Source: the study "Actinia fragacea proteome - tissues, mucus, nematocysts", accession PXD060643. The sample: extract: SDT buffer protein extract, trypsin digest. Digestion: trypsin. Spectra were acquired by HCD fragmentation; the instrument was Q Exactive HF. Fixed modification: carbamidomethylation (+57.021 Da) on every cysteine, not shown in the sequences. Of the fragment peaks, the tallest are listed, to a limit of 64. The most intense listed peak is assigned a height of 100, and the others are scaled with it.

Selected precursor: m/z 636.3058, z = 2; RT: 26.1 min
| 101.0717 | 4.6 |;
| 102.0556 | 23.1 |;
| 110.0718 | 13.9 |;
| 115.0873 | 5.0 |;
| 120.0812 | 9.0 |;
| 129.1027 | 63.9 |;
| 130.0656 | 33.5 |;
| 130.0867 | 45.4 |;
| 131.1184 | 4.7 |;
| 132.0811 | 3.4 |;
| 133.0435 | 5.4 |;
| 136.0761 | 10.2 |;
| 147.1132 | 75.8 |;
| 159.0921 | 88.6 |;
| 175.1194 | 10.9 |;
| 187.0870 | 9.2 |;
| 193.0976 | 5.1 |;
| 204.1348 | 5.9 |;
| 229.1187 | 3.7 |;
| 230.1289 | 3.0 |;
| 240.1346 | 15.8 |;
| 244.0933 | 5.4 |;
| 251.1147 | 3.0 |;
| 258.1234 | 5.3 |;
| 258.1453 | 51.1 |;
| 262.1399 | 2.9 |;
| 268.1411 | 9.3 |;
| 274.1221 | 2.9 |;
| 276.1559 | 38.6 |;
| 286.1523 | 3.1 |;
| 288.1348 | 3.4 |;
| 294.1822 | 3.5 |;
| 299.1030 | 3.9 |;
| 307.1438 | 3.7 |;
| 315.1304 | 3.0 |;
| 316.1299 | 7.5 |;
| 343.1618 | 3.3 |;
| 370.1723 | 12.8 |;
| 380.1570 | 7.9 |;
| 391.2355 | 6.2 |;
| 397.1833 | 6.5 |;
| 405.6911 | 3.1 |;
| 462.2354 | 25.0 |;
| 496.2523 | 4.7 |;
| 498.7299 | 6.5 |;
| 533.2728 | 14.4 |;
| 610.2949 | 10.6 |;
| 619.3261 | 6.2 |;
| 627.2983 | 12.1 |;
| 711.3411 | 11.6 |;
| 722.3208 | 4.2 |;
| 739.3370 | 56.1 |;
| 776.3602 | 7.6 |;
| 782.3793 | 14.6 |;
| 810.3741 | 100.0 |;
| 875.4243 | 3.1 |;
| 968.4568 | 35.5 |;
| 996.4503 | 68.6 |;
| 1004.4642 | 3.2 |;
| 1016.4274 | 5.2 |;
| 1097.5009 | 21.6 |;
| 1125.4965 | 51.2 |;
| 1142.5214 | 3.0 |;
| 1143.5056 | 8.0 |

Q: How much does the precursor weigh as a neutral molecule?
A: The neutral mass is 1270.597 Da, from (m/z − 1.00728) × 2.

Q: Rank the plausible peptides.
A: [Gln->pyro-Glu]-QREVNEAWEK - almost certain, 99%

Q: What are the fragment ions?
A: 101.07 imm Q, 102.06 imm E, 129.10 y1-H2O, 130.09 y1-NH3, 147.11 y1, 159.09 imm W, 229.12 internal EV, 230.13 internal AW-CO, 244.09 internal NE, 251.11 b2-NH3, 258.12 internal AW, 258.15 y2-H2O, 268.14 b2, 276.16 y2, 286.15 internal RE, 288.13 internal WE-CO, 315.13 internal NEA, 316.13 internal WE, 343.16 internal EVN, 370.17 b6++, 380.16 b3-NH3, 397.18 b3, 405.69 b7++, 462.24 y3, 496.25 b4, 498.73 b8++, 533.27 y4, 610.29 b5, 627.30 parent-H2O++, 711.34 a6, 739.34 b6, 776.36 y6, 782.38 a7, 810.37 b7, 875.42 y7, 968.46 a8, 996.45 b8, 1004.46 y8, 1097.50 a9, 1125.50 b9

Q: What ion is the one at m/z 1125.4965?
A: The annotation at m/z 1125.4965 is b9, which stands for the first 9 residues (QREVNEAWE), charge 1+.

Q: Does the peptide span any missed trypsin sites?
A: 1 left uncut: after R2.

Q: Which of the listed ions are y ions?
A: y1, y2, y3, y4, y6, y7 and y8.

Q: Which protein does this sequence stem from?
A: Spectrin alpha chain, non-erythrocytic 1-like (LOC116308157, A0A6P8J9G7, Actinia tenebrosa), residues 233 to 242.